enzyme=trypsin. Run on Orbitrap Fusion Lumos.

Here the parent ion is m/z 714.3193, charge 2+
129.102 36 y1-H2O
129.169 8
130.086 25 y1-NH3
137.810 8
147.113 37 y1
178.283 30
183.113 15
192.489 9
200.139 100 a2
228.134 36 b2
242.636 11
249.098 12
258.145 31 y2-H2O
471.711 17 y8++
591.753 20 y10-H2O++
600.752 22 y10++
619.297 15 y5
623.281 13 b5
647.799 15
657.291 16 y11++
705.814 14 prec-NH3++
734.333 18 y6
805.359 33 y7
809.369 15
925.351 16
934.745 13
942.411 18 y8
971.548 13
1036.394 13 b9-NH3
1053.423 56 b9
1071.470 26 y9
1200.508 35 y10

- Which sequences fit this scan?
  NIEEHAN[+0.9840]EDVEK (prob. 98%)